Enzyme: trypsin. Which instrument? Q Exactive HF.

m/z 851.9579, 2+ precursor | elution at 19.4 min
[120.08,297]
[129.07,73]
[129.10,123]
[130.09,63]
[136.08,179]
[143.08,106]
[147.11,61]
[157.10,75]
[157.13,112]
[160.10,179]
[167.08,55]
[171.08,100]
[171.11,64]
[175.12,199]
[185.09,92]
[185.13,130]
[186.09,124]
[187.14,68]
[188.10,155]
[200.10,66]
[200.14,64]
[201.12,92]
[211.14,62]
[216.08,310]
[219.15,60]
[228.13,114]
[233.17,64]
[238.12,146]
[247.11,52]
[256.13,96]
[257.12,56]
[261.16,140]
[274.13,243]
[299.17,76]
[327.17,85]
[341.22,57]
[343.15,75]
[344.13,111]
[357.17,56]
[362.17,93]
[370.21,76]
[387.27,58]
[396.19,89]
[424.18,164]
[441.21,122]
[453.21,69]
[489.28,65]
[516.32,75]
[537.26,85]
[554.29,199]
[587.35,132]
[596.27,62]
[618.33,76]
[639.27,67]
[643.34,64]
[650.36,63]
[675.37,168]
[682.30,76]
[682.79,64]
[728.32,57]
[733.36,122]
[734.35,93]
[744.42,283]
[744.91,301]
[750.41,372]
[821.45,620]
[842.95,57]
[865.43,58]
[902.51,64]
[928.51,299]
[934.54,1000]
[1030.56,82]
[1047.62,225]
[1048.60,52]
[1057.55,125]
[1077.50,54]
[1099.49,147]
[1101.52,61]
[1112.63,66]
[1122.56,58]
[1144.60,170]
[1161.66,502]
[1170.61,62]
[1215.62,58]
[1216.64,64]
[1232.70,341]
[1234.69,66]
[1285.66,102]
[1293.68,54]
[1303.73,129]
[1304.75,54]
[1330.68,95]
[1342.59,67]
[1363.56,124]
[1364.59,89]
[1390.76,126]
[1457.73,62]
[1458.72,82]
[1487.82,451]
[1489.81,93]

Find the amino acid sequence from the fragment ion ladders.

The precursor ion at m/z 851.9579 carries charge 2+, so its neutral mass is 1701.901 Da.

Reading the y ions from the C-terminus, with water plus a proton (19.018) as the start:
y1 175.12: +156.10 = R
y3 387.27: +212.15 = possibly L/I + V
y4 516.32: +129.05 = E
y5 587.35: +71.03 = A
y6 750.41: +163.06 = Y
y7 821.45: +71.04 = A
y8 934.54: +113.09 = L/I
y9 1047.62: +113.08 = L/I
y10 1161.66: +114.04 = N
y11 1232.70: +71.04 = A
y12 1303.73: +71.03 = A
y13 1390.76: +87.03 = S
y14 1487.82: +97.06 = P
MH+ exceeds the last y ion by 215.09, corresponding to possibly N + T, or Q + S

Together the steps give [gap 215.09]PSAANLLAYAE[gap 212.15]R, with each open stretch written as its mass. L stands for leucine or isoleucine, which have the same mass.

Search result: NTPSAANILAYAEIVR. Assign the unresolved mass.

215.09: NT, 215.091 by calculation
212.15: IV, 212.152 by calculation
Whole peptide: calculated 1701.905 Da, measured 1701.901.

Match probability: 99%
Fragment annotation: y1 +R (175.12), y3 +IV (387.27), y4 +E (516.32), y5 +A (587.35), y6 +Y (750.41), y7 +A (821.45), y8 +L (934.54), y9 +I (1047.62), y10 +N (1161.66), y11 +A (1232.70), y12 +A (1303.73), y13 +S (1390.76), y14 +P (1487.82), y14++ (744.42), b5-H2O (453.21), b7-NH3 (639.27), b9-NH3 (865.43), a2 (188.10), precursor-H2O++ (842.95), internal PSA-H2O (238.12), internal PSA (256.13), internal AAN (257.12), internal ANI (299.17), internal PSAA (327.17), internal NIL (341.22), internal AANI (370.21), internal PSAAN (441.21), internal PSAANI (554.29), Y immonium (136.08)